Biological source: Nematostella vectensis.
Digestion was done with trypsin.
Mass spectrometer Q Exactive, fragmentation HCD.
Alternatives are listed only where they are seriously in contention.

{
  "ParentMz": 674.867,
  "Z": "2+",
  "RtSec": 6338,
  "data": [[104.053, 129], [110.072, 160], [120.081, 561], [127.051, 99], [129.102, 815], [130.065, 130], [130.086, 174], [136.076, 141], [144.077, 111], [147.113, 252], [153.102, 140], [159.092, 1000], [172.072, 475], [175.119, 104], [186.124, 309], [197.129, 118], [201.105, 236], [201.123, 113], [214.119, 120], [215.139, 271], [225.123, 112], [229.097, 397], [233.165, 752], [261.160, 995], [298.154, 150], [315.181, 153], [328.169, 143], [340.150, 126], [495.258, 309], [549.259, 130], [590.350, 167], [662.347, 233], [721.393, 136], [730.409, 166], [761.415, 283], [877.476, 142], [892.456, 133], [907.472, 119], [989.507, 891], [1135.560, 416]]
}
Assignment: FLVPMVIESTGR
Confidence in the match: near certain
Formula: C61H101N15O17S
Calculated monoisotopic mass: 1347.7221 Da
Intensity explained: 43%
Bond coverage: 7 of 11
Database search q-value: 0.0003
Source protein: ATP-dependent Clp protease proteolytic subunit (NEMVEDRAFT_v1g192713, A7SRG8)
Organism: Nematostella vectensis
Matched peaks: 104.053 -> imm M, 120.081 -> imm F, 175.119 -> y1, 197.129 -> internal-VP, 233.165 -> a2, 261.160 -> b2, 315.181 -> y3-H2O, 328.169 -> internal-VPM, 495.258 -> y9++, 549.259 -> y5, 662.347 -> y6, 761.415 -> y7, 892.456 -> y8, 989.507 -> y9
Looks chimeric with: NGGWGTWKPMWMTGATLK (3+, m/z 674.66): 147.113 -> y1, 172.072 -> b2, 590.350 -> y6, 721.393 -> y7, 907.472 -> y8, 1135.560 -> y10